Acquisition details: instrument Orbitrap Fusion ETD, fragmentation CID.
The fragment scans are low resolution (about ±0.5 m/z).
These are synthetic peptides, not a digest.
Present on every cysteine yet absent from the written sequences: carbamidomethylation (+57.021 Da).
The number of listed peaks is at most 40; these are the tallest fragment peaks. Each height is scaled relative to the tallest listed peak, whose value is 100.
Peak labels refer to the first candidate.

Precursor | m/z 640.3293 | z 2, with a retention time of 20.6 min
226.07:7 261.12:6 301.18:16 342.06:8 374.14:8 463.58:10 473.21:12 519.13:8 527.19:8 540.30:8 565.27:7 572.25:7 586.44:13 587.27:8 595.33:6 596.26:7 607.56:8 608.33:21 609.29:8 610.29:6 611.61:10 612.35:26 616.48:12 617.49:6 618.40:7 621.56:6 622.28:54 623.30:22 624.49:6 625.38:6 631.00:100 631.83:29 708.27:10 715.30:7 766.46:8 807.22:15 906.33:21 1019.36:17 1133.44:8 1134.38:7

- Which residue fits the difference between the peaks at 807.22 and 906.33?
  The spacing of 99.11 matches valine (V), whose residue mass is 99.07.

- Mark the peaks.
  261.12 -> y2, 374.14 -> y3, 463.58 -> y8^2, 473.21 -> y4, 519.13 -> y9-H2O^2, 572.25 -> y5, 631.00 -> prec-H2O^2, 708.27 -> b6, 766.46 -> y7, 807.22 -> b7, 906.33 -> b8, 1019.36 -> b9, 1133.44 -> b10, 1134.38 -> b10 M+1

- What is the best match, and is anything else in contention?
  [Gln->pyro-Glu]-QIECGHVVLNK
Posterior probability: 0.98

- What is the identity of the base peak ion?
  The ion prec-H2O^2 gives the peak at m/z 631.00; it corresponds to the whole peptide after loss of water.

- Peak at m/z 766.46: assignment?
  The peak at m/z 766.46 is assigned to y7, which represents the last 7 residues (GHVVLNK), charge 1+.

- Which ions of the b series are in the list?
  b6, b7, b8, b9 and b10.